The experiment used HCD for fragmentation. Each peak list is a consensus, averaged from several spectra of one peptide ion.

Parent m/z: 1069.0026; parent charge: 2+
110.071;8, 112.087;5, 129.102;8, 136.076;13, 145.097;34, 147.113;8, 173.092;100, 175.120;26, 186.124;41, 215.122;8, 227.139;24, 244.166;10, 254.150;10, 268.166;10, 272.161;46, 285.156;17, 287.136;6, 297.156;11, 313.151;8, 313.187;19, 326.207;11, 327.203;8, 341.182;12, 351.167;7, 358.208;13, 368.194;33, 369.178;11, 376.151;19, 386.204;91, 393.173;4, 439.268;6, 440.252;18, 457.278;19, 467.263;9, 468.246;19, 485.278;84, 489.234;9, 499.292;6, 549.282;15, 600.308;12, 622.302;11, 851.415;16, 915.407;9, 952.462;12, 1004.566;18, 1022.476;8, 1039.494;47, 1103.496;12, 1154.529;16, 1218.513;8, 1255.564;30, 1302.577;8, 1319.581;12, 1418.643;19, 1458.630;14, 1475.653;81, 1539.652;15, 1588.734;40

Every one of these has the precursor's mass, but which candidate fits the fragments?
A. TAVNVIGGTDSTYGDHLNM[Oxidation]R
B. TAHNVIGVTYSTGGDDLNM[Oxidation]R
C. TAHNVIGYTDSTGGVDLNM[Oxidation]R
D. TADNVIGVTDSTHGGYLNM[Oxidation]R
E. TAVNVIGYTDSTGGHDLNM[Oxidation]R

Answer: E
The matched b and y ions number 9 for A, 5 for B, 5 for C, 5 for D and 13 for E.

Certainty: almost certain, 99%
Fragment annotation: {"110.071": "immonium H", "112.087": "immonium R-NH3", "136.076": "immonium Y", "145.097": "a2", "173.092": "b2", "175.120": "y1", "244.166": "a3", "254.150": "b3-H2O", "272.161": "b3", "285.156": "internal-AVN", "313.187": "internal-VNV", "327.203": "internal-NVI", "358.208": "a4", "368.194": "b4-H2O", "369.178": "b4-NH3", "386.204": "b4", "457.278": "a5", "467.263": "b5-H2O", "468.246": "b5-NH3", "485.278": "b5", "549.282": "y4", "600.308": "y5-CH4SO", "851.415": "b17++", "915.407": "y8", "952.462": "y9-CH4SO", "1039.494": "y10-CH4SO", "1103.496": "y10", "1154.529": "y11-CH4SO", "1218.513": "y11", "1255.564": "y12-CH4SO", "1319.581": "y12", "1418.643": "y13-CH4SO", "1475.653": "y14-CH4SO", "1539.652": "y14", "1588.734": "b16"}